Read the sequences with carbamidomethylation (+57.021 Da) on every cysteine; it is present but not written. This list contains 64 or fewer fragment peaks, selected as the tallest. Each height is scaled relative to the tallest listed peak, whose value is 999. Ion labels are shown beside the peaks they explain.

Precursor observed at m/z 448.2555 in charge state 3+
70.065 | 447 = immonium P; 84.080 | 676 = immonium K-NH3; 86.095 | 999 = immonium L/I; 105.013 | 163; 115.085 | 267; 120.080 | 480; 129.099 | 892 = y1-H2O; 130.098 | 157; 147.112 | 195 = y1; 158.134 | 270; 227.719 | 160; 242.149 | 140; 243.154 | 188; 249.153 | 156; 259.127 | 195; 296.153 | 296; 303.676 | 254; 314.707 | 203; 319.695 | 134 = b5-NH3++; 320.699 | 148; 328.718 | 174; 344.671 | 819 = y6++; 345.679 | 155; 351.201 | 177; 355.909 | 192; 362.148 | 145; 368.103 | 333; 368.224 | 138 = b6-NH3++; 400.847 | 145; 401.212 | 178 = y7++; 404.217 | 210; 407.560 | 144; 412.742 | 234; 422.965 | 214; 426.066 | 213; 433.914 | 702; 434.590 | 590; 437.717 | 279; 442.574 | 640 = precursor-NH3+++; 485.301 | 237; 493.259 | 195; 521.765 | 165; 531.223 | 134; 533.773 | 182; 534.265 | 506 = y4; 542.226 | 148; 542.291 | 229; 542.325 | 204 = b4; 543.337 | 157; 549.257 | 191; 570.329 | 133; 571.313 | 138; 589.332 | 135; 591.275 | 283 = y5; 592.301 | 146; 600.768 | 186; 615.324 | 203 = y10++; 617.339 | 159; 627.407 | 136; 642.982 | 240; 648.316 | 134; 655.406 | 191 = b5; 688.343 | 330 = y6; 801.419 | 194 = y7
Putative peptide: IKEK(carb)LPGYHSK (confidence 45%); or IK(carb)EKLPGYHSK (confidence 25%); or (carb)-IKEKLPGYHSK (confidence 15%); or none of these (confidence 15%)
The doubt is over which residue is modified.

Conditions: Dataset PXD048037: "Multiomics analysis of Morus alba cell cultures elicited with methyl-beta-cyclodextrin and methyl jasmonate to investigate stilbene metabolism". This sample is of Morus alba origin. Sample details: material: suspension culture cells; extract: total protein, phenol extraction, tryptic digest. Peptides were generated by digestion with trypsin. Instrument: 6550 iFunnel Q-TOF LC/MS, CID.